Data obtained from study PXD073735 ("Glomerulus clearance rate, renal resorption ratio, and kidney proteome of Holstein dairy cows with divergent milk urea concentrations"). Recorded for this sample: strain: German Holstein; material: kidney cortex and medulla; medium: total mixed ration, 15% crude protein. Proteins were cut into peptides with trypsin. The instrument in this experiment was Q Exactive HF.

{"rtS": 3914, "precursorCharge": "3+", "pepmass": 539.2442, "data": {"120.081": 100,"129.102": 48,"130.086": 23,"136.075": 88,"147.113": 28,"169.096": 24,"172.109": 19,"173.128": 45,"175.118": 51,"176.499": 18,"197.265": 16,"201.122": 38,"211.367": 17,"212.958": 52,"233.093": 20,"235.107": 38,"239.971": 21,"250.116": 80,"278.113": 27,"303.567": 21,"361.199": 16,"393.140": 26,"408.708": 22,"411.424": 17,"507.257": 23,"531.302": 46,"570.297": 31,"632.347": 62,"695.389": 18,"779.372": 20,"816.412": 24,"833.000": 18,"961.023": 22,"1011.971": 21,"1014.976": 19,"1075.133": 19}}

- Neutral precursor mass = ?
  Neutral mass = 3 × (m/z − 1.00728) = 1614.711 Da.

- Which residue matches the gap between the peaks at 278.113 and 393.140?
  The distance between the peaks is 115.027, which fits the residue mass of aspartate (D), 115.027.

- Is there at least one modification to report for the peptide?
  Yes. What should be reported: oxidation on M8.

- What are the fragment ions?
  175.118 is y1 +R; 361.199 is y2 +W; 531.302 is y4 +GL; 632.347 is y5 +T; 779.372 is y6 +M(+15.99); 278.113 is b2 +NY; 393.140 is b3 +D; 250.116 is a2; 169.096 is int(PA); 120.081 is Imm-F; 136.075 is Imm-Y

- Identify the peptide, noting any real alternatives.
  NYDFPAEM(+15.99)TGLWR
Chance of being right: 99%
Also possible: nothing close

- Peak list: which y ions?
  y1, y2, y4, y5 and y6.